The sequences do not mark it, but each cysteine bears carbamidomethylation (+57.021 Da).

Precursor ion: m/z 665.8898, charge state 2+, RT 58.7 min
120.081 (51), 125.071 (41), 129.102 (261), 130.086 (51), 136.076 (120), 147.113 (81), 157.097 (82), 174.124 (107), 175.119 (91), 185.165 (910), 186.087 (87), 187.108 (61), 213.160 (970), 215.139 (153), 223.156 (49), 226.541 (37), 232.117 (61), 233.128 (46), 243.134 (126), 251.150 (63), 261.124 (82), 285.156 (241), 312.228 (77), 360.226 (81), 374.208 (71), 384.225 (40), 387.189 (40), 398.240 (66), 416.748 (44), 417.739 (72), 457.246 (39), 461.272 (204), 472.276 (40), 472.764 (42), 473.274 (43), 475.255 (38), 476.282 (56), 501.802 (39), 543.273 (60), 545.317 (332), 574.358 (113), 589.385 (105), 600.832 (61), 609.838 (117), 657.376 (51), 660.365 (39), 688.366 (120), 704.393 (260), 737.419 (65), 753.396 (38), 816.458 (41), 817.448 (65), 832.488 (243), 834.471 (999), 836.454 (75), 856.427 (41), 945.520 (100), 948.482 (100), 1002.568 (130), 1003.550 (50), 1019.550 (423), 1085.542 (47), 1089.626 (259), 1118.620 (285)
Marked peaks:
- 147.113: y1
- 360.226: y3
- 461.272: y4
- 574.358: y5
- 737.419: y6
- 834.471: y7
- 417.739: y7^2
- 1019.550: y9
- 1118.620: y10
- 213.160: b2
- 312.228: b3
- 129.102: y1-H2O
- 130.086: y1-NH3
- 816.458: y7-H2O
- 817.448: y7-NH3
- 472.764: y8-H2O^2
- 185.165: a2
- 657.376: precursor-NH3^2
- 157.097: internal VG
- 186.087: internal GQ
- 215.139: internal LT
- 233.128: internal PY-CO
- 261.124: internal PY
- 285.156: internal VGQ
- 374.208: internal PYL
- 398.240: internal LVGQ
- 475.255: internal PYLT
- 688.366: internal PYLTNV
- 136.076: Y immonium
Possible peptides:
#1 VLVGQPYLTNVK, 0.99
Modifications: none | Precursor error: -0.4 ppm | Backbone bonds with an ion: 8 of 11 | Neutral mass: 1329.765 Da

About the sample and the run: organism=Fervidobacterium pennivorans DSM 9078. Sample details: strain: DSM 9078; genome: CP003260. Enzyme: trypsin. Tandem mass spectra were obtained on Orbitrap Exploris 480.